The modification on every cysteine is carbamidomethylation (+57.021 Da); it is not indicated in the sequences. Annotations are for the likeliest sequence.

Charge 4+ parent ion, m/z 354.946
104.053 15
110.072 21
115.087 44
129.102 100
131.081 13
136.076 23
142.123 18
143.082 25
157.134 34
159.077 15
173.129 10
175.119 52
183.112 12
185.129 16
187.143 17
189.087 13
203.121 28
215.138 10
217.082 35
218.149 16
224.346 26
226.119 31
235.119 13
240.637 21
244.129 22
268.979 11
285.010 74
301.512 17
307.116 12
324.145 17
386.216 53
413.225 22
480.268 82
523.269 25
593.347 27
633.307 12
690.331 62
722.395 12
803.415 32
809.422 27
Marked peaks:
y1 +R 175.119
y3 +TH 413.225
y5 +GY 633.307
y6 +G 690.331
y7 +L 803.415
b2 +IT 215.138
a2 187.143
immonium H 110.072
immonium Y 136.076
Best hit: ITGVDKLGGYTHR
Estimated confidence: 0.99
Formula: C62H101N19O19
Theoretical neutral mass: 1415.7521 Da
Neutral mass: 1415.755 Da
Order not shown by the fragments: I1-T2, G3-K6, G9-Y10, T11-H12
Likely also present: AALSELPHAR (3+, m/z 355.53): b2 143.082, y4 480.268, y5 593.347, y6 722.395, y7 809.422

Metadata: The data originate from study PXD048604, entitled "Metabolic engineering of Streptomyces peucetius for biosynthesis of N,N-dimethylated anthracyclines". This sample is of Streptomyces peucetius subsp. caesius origin. The peptides result from digestion with trypsin. The instrument in this experiment was Q Exactive HF; ions were fragmented by HCD.